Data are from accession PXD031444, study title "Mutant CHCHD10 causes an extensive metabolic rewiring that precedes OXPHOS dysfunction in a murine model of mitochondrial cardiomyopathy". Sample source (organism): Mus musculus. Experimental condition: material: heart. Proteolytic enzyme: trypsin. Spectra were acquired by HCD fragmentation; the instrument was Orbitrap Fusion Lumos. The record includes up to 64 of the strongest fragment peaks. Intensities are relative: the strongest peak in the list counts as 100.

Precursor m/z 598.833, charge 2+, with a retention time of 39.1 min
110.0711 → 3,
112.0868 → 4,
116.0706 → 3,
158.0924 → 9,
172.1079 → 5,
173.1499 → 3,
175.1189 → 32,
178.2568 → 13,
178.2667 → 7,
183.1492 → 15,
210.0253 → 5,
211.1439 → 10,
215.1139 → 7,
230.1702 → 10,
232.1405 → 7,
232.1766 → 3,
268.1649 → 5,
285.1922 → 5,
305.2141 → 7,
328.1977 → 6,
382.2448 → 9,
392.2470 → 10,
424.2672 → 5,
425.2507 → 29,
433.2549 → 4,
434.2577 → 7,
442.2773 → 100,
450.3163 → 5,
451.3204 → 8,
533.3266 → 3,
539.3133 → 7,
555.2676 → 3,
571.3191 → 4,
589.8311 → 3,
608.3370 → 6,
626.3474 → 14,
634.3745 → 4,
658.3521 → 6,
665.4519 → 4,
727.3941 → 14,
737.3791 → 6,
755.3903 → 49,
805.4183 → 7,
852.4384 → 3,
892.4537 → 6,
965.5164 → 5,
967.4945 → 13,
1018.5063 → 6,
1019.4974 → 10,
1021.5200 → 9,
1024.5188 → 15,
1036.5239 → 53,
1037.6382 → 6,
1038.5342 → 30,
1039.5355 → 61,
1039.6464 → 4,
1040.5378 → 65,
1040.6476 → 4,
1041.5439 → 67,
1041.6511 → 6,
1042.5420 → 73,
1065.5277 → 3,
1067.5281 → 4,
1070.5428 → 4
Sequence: [TMTpro]-SFSEPLGR
Reliability: near certain, 99%
Not ruled out: none
Chemical formula: C47[13C]7H86N12[15N]2O16
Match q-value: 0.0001
Taxon: Mus musculus
Observed mass: 1195.651 Da
Residues whose order the peaks leave open: none
What each peak is: 175.1189 is y1, 232.1405 is y2, 442.2773 is y4, 571.3191 is y5, 658.3521 is y6, 805.4183 is y7, 392.2470 is b1, 539.3133 is b2, 626.3474 is b3, 755.3903 is b4, 852.4384 is b5, 158.0924 is y1-NH3, 215.1139 is y2-NH3, 328.1977 is y3-NH3, 424.2672 is y4-H2O, 425.2507 is y4-NH3, 608.3370 is b3-H2O, 737.3791 is b4-H2O, 727.3941 is a4, 589.8311 is precursor-H2O^2, 268.1649 is int. PLG, 112.0868 is Imm-R-NH3, 305.2141 is intact tag